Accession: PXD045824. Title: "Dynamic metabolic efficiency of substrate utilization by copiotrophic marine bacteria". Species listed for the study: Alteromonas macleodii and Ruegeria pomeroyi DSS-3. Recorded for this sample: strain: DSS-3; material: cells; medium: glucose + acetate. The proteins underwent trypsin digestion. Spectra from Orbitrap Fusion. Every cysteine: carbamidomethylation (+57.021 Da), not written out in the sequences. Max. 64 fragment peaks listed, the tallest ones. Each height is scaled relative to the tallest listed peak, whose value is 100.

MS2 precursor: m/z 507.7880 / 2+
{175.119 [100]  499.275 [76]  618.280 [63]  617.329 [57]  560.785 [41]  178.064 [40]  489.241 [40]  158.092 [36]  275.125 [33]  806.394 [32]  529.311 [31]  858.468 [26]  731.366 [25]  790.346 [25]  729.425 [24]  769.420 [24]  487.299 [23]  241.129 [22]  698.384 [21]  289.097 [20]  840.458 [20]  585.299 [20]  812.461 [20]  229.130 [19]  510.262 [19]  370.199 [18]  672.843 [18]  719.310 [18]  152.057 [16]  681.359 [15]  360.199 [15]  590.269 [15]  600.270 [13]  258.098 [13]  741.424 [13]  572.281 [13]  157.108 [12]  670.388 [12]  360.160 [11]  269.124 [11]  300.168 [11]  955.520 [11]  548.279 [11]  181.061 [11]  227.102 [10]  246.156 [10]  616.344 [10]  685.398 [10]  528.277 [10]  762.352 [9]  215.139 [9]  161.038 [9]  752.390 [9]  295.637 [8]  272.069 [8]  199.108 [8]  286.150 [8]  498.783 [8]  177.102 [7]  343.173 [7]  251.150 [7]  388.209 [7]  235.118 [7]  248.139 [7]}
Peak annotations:
m/z 175.119: y_1 +R
m/z 246.156: y_2 +A
m/z 487.299: y_5 +GLA
m/z 616.344: y_6 +E
m/z 729.425: y_7 +L
m/z 858.468: y_8 +E
m/z 286.150: b_2 +RE
m/z 528.277: b_4 +LE
m/z 585.299: b_5 +G
m/z 698.384: b_6 +L
m/z 769.420: b_7 +A
m/z 840.458: b_8 +A
m/z 157.108: y_1-H2O
m/z 158.092: y_1-NH3
m/z 229.130: y_2-NH3
m/z 300.168: y_3-NH3
m/z 269.124: b_2-NH3
m/z 510.262: b_4-H2O
m/z 681.359: b_6-NH3
m/z 752.390: b_7-NH3
m/z 670.388: a_6
m/z 741.424: a_7
m/z 812.461: a_8
m/z 498.783: prec-H2O²⁺
m/z 499.275: prec-NH3²⁺
ID: RELEGLAAR
Reliability: almost certain, 99%
Molecular formula: C42H75N15O14
Monoisotopic mass: 1013.5618 Da
Error: -0.3 ppm
Cleavages seen: 8 of 8